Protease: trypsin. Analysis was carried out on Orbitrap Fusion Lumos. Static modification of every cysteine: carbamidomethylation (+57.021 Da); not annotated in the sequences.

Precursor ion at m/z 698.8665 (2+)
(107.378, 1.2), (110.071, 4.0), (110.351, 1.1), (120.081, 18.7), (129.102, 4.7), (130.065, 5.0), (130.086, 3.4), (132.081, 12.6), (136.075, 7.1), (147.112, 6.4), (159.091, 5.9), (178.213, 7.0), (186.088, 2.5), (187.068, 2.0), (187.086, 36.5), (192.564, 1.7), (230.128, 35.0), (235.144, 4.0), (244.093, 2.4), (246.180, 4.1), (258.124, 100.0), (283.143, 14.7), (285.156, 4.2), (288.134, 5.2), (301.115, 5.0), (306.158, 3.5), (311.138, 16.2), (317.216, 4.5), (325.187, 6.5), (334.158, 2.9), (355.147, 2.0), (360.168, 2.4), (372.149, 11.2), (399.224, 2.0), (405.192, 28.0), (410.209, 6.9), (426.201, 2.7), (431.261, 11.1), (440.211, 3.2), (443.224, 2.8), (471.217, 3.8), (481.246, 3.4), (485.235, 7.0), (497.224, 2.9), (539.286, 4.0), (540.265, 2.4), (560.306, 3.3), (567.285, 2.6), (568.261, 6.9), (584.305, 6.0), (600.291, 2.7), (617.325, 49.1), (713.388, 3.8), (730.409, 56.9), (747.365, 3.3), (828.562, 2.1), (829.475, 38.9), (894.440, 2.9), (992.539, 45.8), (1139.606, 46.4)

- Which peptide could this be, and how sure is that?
  AWFYVLGENAVK
Assignment confidence: 0.99

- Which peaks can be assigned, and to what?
  120.08 [imm F], 129.10 [y1-H2O], 130.09 [y1-NH3], 136.08 [imm Y], 147.11 [y1], 159.09 [imm W], 186.09 [int(NA)], 230.13 [a2], 244.09 [int(EN)], 246.18 [y2], 258.12 [b2], 283.14 [int(FY-CO)], 285.16 [int(NAV)], 301.12 [int(GEN)], 306.16 [int(WF-CO)], 311.14 [int(FY)], 317.22 [y3], 334.16 [int(WF)], 372.15 [int(GENA)], 399.22 [int(VLGE)], 405.19 [b3], 410.21 [int(FYV)], 431.26 [y4], 560.31 [y5], 568.26 [b4], 600.29 [y6-NH3], 617.33 [y6], 713.39 [y7-NH3], 730.41 [y7], 829.48 [y8], 992.54 [y9], 1139.61 [y10]

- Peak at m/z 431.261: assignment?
  Identity of m/z 431.261: y4 - the last 4 residues (NAVK), charge 1+.

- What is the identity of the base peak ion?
  The signal at m/z 258.124 is annotated b2: the first 2 residues (AW), charge 1+.